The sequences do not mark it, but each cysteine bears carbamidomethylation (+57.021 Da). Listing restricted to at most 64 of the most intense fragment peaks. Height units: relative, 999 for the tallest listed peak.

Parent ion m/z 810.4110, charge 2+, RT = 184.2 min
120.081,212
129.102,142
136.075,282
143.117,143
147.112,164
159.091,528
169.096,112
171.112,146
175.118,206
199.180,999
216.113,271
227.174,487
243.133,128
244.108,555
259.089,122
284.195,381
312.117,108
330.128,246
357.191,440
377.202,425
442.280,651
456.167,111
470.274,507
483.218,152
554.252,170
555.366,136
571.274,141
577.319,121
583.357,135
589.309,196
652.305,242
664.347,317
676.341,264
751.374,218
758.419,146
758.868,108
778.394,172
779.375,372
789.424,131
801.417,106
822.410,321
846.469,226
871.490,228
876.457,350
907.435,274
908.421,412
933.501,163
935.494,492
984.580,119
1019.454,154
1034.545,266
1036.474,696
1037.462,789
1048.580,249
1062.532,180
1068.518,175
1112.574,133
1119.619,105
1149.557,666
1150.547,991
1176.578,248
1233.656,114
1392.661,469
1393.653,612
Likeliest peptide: LLGWLEEN[+0.9840]STVTEK - 95%
Precursor mass error: -1.0 ppm | Explained intensity: 46% | Backbone bonds with an ion: 10 of 13 | Precursor neutral mass: 1618.807 Da | Stretches of unproven order: T10-V11, T12-E13
Ions assigned: a2 199.180 | y10 1150.547 | y9 1037.462 | a4 442.280 | y12 1393.653 | immonium W 159.091 | b4 470.274 | b2 227.174 | int LGW 357.191 | y3 377.202 | y8 908.421 | b3 284.195 | y7 779.375 | y6 664.347 | y1 147.112 | y9-H2O 1019.454 | y1-H2O 129.102 | a5 555.366 | b5 583.357 | y5 577.319

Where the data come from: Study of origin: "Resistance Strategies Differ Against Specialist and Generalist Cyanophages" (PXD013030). The sample: organism: Synechococcus; treatment: cyanophage infection. Digestion protease: trypsin. Acquired on Q Exactive with HCD.